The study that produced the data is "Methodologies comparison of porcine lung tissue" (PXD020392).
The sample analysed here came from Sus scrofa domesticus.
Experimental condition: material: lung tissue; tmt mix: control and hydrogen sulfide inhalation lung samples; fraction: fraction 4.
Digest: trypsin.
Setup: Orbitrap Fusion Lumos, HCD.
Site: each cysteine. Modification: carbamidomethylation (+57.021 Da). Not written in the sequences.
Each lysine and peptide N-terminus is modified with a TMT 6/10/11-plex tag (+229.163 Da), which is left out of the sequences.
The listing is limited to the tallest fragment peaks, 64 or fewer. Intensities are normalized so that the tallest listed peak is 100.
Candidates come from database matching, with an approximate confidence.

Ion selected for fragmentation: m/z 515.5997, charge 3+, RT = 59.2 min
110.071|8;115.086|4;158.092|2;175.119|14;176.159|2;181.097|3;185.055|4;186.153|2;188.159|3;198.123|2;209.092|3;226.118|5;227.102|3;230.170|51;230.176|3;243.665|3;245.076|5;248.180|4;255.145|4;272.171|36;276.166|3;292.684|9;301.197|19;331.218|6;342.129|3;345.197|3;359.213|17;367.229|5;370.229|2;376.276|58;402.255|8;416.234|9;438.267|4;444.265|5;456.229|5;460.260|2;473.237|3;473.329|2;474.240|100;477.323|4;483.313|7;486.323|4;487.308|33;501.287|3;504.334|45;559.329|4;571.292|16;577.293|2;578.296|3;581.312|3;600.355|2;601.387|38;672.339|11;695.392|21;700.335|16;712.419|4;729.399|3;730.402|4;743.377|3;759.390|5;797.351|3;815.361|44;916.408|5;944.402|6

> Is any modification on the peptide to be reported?
No, none.

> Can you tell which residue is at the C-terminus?
Lysine, K.

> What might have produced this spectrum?
EDPEDEPQK
P(correct): 99%

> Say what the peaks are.
474.24  b2+
376.28  y1+
230.17  tag ion
504.33  y2+
815.36  b5+
601.39  y3+
487.31  y2-NH3+
301.20  y3++
359.21  b1+
571.29  b3+
700.34  b4+
672.34  a4+
292.68  y3-NH3++
331.22  a1+
944.40  b6+
226.12  internal-PQ
456.23  b2-H2O+
245.08  internal-ED
916.41  a6+
712.42  y4-H2O+
486.32  y2-H2O+
342.13  internal-DPE
209.09  internal-PE-H2O
227.10  internal-PE
797.35  b5-H2O+
198.12  internal-PQ-CO